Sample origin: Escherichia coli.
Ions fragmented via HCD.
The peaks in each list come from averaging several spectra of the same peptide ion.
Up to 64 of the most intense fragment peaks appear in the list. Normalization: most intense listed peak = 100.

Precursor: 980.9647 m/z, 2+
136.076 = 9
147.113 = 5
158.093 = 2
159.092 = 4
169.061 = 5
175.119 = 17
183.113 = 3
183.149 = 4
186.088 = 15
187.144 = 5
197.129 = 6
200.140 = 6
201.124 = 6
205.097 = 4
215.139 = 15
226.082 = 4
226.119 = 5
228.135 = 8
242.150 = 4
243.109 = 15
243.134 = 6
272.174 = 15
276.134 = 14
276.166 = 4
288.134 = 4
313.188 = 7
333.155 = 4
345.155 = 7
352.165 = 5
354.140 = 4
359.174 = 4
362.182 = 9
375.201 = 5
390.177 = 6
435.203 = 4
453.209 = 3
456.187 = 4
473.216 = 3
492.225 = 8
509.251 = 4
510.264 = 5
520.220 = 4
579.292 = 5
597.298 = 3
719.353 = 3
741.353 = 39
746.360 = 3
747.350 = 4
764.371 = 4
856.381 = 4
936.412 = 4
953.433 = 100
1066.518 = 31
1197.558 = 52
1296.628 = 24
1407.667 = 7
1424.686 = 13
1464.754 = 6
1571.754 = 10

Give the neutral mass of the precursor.
(m/z − 1.00728) × 2 = 1959.915 Da.

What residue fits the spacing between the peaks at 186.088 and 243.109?
The step is 57.021; glycine (G) has residue mass 57.021 and matches it.

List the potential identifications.
GQGFFQVMLPDGSSAYTR (near certain, 99%)

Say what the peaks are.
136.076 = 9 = imm(Y)
147.113 = 5 = n/a
158.093 = 2 = a(2)
159.092 = 4 = n/a
169.061 = 5 = b(2)-NH3
175.119 = 17 = y(1)
183.113 = 3 = n/a
183.149 = 4 = n/a
186.088 = 15 = b(2)
187.144 = 5 = n/a
197.129 = 6 = n/a
200.140 = 6 = int. QV-CO
201.124 = 6 = n/a
205.097 = 4 = int. GF
215.139 = 15 = n/a
226.082 = 4 = b(3)-NH3
226.119 = 5 = n/a
228.135 = 8 = int. QV
242.150 = 4 = n/a
243.109 = 15 = b(3)
243.134 = 6 = n/a
272.174 = 15 = n/a
276.134 = 14 = int. FQ
276.166 = 4 = y(2)
288.134 = 4 = n/a
313.188 = 7 = n/a
333.155 = 4 = int. QGF
345.155 = 7 = n/a
352.165 = 5 = int. GFF
354.140 = 4 = n/a
359.174 = 4 = int. QVM
362.182 = 9 = a(4)
375.201 = 5 = int. FQV
390.177 = 6 = b(4)
435.203 = 4 = n/a
453.209 = 3 = n/a
456.187 = 4 = n/a
473.216 = 3 = n/a
492.225 = 8 = n/a
509.251 = 4 = n/a
510.264 = 5 = y(4)
520.220 = 4 = b(5)-NH3
579.292 = 5 = y(5)-H2O
597.298 = 3 = y(5)
719.353 = 3 = n/a
741.353 = 39 = y(7)
746.360 = 3 = b(7)-H2O
747.350 = 4 = b(7)-NH3
764.371 = 4 = b(7)
856.381 = 4 = y(8)
936.412 = 4 = y(9)-NH3
953.433 = 100 = y(9)
1066.518 = 31 = y(10)
1197.558 = 52 = y(11)
1296.628 = 24 = y(12)
1407.667 = 7 = y(13)-NH3
1424.686 = 13 = y(13)
1464.754 = 6 = n/a
1571.754 = 10 = y(14)

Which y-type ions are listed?
y1, y2, y4, y5, y7, y8, y9, y10, y11, y12, y13 and y14.

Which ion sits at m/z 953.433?
The ion y(9) gives the peak at m/z 953.433; it corresponds to the last 9 residues (PDGSSAYTR), charge 1+.